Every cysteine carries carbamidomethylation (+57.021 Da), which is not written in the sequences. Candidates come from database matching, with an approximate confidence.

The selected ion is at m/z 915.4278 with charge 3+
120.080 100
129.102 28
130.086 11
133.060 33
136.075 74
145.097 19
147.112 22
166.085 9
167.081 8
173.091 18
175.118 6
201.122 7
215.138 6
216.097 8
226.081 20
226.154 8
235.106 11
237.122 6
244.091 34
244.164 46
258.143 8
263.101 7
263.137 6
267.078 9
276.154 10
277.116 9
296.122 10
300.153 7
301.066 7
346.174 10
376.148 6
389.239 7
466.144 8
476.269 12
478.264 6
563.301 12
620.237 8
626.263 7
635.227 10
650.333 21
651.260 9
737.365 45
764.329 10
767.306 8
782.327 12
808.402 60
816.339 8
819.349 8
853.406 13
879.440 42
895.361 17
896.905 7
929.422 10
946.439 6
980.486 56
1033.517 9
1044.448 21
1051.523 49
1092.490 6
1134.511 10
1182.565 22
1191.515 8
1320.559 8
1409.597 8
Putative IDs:
1. TADQDLVVDAGQPLTMVVPYDAYPK with a calcium ion in place of two protons (+37.947 Da); the site is not settled | 0.40
Neutral mass: 2743.262 Da
Peak identities: 147.112: y1, 244.164: y2, 478.264: y4, 853.406: y7, 173.091: b2, 129.102: y1-H2O, 130.086: y1-NH3, 226.154: y2-H2O, 145.097: a2, 376.148: int(PYD), 136.075: Imm-Y

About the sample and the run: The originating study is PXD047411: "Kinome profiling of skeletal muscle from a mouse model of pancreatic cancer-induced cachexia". Taxonomy: Mus musculus. Sample conditions: strain: C57BL/6J; material: quadriceps muscle; extract: multiplexed kinase inhibitor bead enrichment. The digesting enzyme was trypsin. The mass spectrometer used was Q Exactive HF, with HCD as the fragmentation method.